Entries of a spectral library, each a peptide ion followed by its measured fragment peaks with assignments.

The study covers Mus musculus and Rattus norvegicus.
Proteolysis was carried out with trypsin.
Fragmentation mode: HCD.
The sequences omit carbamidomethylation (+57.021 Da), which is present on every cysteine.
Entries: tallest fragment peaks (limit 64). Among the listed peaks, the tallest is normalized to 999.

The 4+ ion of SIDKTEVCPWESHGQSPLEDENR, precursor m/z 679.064
(102.055,69) imm E
(110.072,119) imm H
(116.017,82)
(120.081,156)
(129.103,239)
(133.044,534) imm C(cam)
(136.076,76)
(169.135,136)
(173.129,999) a2
(175.120,209) y1
(183.150,70)
(197.129,88)
(200.104,96)
(201.125,208) b2
(226.120,114)
(244.130,130) internal DK
(256.146,102) internal PW-28
(284.141,125) internal PW
(289.164,225) y2
(302.772,73)
(329.147,107)
(413.182,105) internal PWE
(418.206,317) y3
(428.201,68) y7-17^2
(436.711,142) y7^2
(533.235,359) y4
(573.292,131)
(575.282,70)
(576.285,85)
(594.604,107)
(637.274,77) internal PWESH
(641.294,70) y11^2
(644.268,78) y5-18
(662.276,530) y5
(674.339,302) b6
(684.814,82) y12^2
(705.326,73)
(722.888,104)
(733.322,113)
(749.333,126) y13^2
(755.387,76) b7-18
(773.406,361) b7
(775.360,204) y6
(785.362,77) b13^2
(820.450,172)
(822.363,129)
(842.378,128) y14^2
(855.399,91) y7-17
(872.416,380) y7
(882.394,109) y15-17^2
(890.901,626) y15^2
(891.399,771) y15^2 13C
(909.397,100)
(912.411,91) b16-18^2
(912.903,158) b16-17^2
(915.434,104) b8-18
(916.453,86)
(921.419,161) b16^2
(933.428,100) b8
(959.453,231) y8
(1087.488,76)
(1144.524,256) y10
(1368.617,75) y12
(1369.603,78)
Chance of being right: 99%

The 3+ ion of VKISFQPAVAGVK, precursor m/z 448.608
(101.072,181) imm Q
(110.072,66)
(120.082,853) imm F
(129.103,640) y1-18
(130.087,120) y1-17
(136.076,45)
(141.103,113) internal PA-28
(143.119,95) internal AV-28
(147.113,287) y1
(165.103,68)
(169.098,197) internal PA
(171.114,62) internal AV
(173.129,83) internal IS-28
(175.120,47)
(195.114,46)
(201.124,67) internal IS
(207.112,95) internal SF-28
(228.136,83) internal VAG
(228.172,138) b2
(235.109,69) internal SF
(246.182,62) y2
(265.673,52)
(268.166,200) internal PAV
(270.182,50)
(274.185,110)
(276.135,61) internal FQ
(296.695,63)
(297.157,96) internal QPA
(299.172,72) internal AVAG
(299.209,67)
(302.775,61)
(303.204,230) y3
(313.192,48)
(321.203,213) y7^2
(330.183,62)
(339.204,203) internal PAVA
(351.205,56)
(352.211,63) b6^2
(353.219,43)
(357.214,87) y4-17
(363.165,43) internal SFQ
(365.221,43)
(368.232,94)
(370.247,43)
(374.241,399) y4
(396.226,232) internal QPAV
(428.288,76) b4
(452.288,45)
(467.300,143)
(473.310,344) y5
(476.290,43) internal KISF
(493.315,57)
(495.296,88) internal PAVAGV
(504.285,124)
(516.294,66)
(521.307,62) b10^2
(539.319,98)
(544.348,271) y6
(575.356,84) b5
(592.383,87)
(604.348,84)
(641.400,999) y7
(703.415,81) b6
(752.428,114) y8-17
Chance of being right: 99%